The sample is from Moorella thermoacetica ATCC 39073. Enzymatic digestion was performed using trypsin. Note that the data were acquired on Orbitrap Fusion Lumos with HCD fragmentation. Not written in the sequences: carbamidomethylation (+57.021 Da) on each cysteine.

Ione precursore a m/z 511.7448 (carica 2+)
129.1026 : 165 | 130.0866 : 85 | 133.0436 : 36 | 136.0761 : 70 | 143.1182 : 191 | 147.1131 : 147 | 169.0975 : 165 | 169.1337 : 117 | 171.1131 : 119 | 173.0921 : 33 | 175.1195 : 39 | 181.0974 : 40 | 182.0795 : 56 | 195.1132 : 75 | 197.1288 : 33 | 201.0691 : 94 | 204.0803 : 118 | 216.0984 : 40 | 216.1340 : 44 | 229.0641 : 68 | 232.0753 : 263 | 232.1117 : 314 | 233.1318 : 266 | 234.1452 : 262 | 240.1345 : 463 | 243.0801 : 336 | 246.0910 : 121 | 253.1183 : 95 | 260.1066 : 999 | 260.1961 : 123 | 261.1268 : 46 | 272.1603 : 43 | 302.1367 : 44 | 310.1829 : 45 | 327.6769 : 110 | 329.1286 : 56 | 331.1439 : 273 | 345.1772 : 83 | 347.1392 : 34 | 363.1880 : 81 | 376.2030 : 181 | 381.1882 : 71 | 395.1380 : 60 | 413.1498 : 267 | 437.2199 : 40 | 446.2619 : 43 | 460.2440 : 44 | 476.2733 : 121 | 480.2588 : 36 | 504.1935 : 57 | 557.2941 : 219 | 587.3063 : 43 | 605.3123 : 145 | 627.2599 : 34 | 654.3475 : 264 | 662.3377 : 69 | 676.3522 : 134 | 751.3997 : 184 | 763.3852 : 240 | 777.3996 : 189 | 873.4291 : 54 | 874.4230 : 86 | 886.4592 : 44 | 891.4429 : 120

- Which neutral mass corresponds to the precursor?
  It is 1021.475 Da, since (m/z − 1.00728) × 2 gives that value.

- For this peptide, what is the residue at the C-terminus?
  K, lysine.

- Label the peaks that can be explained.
  147.1131 = y(1), 234.1452 = y(2), 363.1880 = y(3), 476.2733 = y(4), 605.3123 = y(5), 676.3522 = y(6), 777.3996 = y(7), 891.4429 = y(8), 246.0910 = b(2), 347.1392 = b(3), 129.1026 = y(1)-H2O, 130.0866 = y(1)-NH3, 216.1340 = y(2)-H2O, 345.1772 = y(3)-H2O, 587.3063 = y(5)-H2O, 873.4291 = y(8)-H2O, 874.4230 = y(8)-NH3, 437.2199 = y(8)-H2O++, 229.0641 = b(2)-NH3, 329.1286 = b(3)-H2O, 302.1367 = internal TAE

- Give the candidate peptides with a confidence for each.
  MNTAELESK
Est. probability: 0.99
Likely also present: GLTPPPPTDK, 2+, precursor 511.78. Ions: 171.1131 = b(2), 272.1603 = b(3), 460.2440 = y(4), 557.2941 = y(5), 654.3475 = y(6), 751.3997 = y(7)